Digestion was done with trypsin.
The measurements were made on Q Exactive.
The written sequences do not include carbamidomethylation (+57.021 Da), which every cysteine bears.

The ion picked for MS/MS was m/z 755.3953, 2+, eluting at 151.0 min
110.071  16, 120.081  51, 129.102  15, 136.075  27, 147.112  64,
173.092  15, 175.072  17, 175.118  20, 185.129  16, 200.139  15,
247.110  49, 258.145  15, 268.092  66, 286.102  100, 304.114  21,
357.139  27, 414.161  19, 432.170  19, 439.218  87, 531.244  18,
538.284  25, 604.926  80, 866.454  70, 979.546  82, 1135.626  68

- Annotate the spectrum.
  y1-H2O = 129.102, imm. Y = 136.075, y1 = 147.112, internal-TA = 173.092, a2 = 175.072, y2-H2O = 258.145, b3-H2O = 286.102, b3 = 304.114, b4-H2O = 357.139, b5-H2O = 414.161, b5 = 432.170, y3 = 439.218, b6 = 531.244, y4 = 538.284, y7 = 866.454, y8 = 979.546, y10 = 1135.626

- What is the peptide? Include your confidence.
    DSTAGVLSQLVYEK (0.99)

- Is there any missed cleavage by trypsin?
  None.